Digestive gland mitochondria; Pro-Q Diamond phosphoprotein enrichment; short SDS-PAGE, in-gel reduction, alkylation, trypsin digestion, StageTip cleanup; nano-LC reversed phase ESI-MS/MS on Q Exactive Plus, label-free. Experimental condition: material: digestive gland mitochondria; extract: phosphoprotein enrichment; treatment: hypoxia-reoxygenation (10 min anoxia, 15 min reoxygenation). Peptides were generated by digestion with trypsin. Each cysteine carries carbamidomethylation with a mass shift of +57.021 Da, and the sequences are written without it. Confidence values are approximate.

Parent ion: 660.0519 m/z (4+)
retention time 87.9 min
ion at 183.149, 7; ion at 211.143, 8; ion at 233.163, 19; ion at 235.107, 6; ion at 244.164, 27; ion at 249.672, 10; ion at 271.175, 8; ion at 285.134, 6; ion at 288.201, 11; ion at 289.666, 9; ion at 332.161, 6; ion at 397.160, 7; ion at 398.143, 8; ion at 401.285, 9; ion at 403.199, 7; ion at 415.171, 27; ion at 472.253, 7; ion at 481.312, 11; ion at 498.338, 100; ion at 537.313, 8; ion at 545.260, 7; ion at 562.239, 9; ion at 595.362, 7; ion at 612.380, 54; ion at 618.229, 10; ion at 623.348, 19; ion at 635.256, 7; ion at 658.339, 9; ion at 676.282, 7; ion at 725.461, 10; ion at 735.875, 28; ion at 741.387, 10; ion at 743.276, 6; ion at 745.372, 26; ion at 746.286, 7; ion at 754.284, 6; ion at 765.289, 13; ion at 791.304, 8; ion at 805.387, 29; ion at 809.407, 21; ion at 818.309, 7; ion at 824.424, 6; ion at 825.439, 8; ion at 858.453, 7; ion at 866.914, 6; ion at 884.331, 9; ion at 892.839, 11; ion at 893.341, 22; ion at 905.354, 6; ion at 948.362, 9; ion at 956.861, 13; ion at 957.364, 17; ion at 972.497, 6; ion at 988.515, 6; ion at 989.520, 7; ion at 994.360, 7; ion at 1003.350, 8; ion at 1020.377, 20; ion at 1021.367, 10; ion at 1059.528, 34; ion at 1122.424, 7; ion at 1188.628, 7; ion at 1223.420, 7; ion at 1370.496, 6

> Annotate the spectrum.
288.201 → y(2) +LR
401.285 → y(3) +L
498.338 → y(4) +P
249.672 → y(4)++
612.380 → y(5) +N
725.461 → y(6) +I
735.875 → y(12)++
809.407 → y(13)++ +F
866.914 → y(14)++ +D
415.171 → b(3) +YNH
562.239 → b(4) +F
676.282 → b(5) +N
791.304 → b(6) +D
905.354 → b(8) +GG
1020.377 → b(9) +D
892.839 → b(15)++
956.861 → b(16)++ +Q
271.175 → y(2)-NH3
481.312 → y(4)-NH3
397.160 → b(3)-H2O
398.143 → b(3)-NH3
1003.350 → b(9)-NH3
183.149 → int PL-CO
211.143 → int PL
285.134 → int HF
893.341 → b(15)++ 13C
957.364 → b(16)++ 13C

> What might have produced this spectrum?
YNHFNDGGDFGCREDQINPLLR (confidence 99%)

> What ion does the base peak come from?
The peak at m/z 498.338 is assigned to y(4), which represents the last 4 residues (PLLR), charge 1+.

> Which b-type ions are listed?
b3, b4, b5, b6, b8, b9, b15 and b16.